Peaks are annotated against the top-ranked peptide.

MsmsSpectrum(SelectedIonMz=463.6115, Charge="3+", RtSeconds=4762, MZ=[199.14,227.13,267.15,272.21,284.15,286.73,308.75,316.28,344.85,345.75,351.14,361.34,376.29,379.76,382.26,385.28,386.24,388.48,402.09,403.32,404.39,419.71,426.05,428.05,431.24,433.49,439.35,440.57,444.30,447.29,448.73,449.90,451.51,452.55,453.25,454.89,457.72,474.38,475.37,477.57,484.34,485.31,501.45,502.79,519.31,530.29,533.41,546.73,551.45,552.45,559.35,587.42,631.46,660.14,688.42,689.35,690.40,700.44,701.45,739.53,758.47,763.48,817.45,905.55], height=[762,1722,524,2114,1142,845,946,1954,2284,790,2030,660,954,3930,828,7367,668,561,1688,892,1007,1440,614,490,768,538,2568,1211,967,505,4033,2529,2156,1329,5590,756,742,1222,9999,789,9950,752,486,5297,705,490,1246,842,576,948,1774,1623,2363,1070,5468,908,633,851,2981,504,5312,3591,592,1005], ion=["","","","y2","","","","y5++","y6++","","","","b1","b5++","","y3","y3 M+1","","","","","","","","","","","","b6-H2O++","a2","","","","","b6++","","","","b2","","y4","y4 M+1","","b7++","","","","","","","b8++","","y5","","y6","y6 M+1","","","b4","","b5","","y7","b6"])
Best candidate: [TMTpro]-AVPEGFVIPR 99%
Share of listed intensity explained: 60%
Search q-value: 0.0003
Protein: Nicotinamide phosphoribosyltransferase (NAMPT, P43490)

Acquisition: The sample material stems from Homo sapiens. Sample conditions: strain: HEK293T; material: cell lysate, soluble fraction after heating; treatment: thermal gradient 42-62 °C (PISA); fraction: 3. Proteolysis was carried out with trypsin. Acquisition: CID on Orbitrap Eclipse. Expect fragment mass errors of up to 0.5 m/z.